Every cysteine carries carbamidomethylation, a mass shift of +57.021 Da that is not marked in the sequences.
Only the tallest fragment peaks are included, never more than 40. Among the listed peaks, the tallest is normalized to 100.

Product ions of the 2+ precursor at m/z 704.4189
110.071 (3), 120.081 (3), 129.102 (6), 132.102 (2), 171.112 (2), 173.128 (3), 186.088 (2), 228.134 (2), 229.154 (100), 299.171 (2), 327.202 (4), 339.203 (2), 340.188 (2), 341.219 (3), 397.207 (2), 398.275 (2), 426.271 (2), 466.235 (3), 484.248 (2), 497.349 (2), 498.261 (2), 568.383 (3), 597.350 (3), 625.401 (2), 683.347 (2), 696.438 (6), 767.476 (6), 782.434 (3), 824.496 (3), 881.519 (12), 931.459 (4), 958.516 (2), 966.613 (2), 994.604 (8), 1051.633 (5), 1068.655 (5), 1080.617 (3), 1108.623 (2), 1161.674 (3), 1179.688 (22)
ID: VKAVVAGAAGGIGQPL, probability 0.99
Modified residues: none
Elemental formula: C63H110N18O18
Calculated monoisotopic mass: 1406.8245 Da
Mass error: -0.9 ppm
Matched intensity: 81%
Backbone bonds with an ion: 12 of 15
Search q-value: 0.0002
Protein match: Malate dehydrogenase (SMACR_07106, A0A8S8ZPP0)
Location: 2-17
Neutral mass: 1406.823 Da
Cleavage: one end was not made by the enzyme
Peak annotations:
132.10  y1
171.11  AV internal
186.09  GQ internal
228.13  VAG internal
229.15  y2
299.17  IGQ internal
327.20  VVAG internal
339.20  y3-H2O
340.19  y3-NH3
341.22  AVVA internal
397.21  y4-NH3
398.28  b4
497.35  b5
568.38  b6
625.40  b7
696.44  b8
767.48  b9
824.50  b10
881.52  b11
966.61  a12
994.60  b12
1051.63  b13
1161.67  b14-H2O
1179.69  b14

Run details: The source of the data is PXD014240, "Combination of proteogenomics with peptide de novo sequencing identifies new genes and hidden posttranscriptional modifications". The sample was sourced from Sordaria macrospora. Digested with trypsin.